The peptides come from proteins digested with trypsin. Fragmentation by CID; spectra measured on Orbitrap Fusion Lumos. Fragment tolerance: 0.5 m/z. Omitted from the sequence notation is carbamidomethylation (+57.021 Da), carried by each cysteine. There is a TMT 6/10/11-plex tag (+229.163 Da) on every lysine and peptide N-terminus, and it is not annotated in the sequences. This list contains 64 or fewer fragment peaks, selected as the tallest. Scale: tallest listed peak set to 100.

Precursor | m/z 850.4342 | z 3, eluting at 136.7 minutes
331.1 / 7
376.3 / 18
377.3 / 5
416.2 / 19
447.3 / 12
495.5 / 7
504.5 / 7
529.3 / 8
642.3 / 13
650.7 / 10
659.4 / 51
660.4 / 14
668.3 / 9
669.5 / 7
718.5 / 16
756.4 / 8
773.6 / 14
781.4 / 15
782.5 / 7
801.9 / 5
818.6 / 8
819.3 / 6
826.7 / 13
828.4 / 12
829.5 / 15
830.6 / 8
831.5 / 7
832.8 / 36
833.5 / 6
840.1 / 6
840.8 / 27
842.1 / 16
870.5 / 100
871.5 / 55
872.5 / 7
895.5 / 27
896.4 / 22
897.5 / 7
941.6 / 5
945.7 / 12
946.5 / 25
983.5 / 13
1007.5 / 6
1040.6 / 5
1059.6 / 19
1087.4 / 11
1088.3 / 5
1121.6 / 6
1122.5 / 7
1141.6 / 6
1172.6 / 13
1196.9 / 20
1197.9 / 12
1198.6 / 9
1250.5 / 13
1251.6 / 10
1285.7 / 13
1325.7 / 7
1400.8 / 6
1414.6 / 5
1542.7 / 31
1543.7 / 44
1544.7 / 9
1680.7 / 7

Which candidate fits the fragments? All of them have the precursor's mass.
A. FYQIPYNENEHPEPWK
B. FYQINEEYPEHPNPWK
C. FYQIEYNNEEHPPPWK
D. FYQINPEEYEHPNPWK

Option: D; peptide: FYQINPEEYEHPNPWK. b and y ion matches: 9 for A, 16 for B, 11 for C and 18 for D.

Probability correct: 99%
Explained peaks: 376.3 = y1+; 377.3 = b1+; 504.5 = y6++; 642.3 = y3-NH3+; 650.7 = y8++; 659.4 = y3+; 660.4 = y3+ 13C; 668.3 = b3+; 756.4 = y4-NH3+; 773.6 = y4+; 781.4 = b4+; 782.5 = b4+ 13C; 828.4 = y11++; 840.8 = b11++; 870.5 = y5+; 871.5 = y5+ 13C; 895.5 = b5+; 941.6 = y13++; 1007.5 = y6+; 1087.4 = b15++ or y15++; 1121.6 = b7+; 1250.5 = b8+; 1251.6 = b8+ 13C; 1542.7 = b10+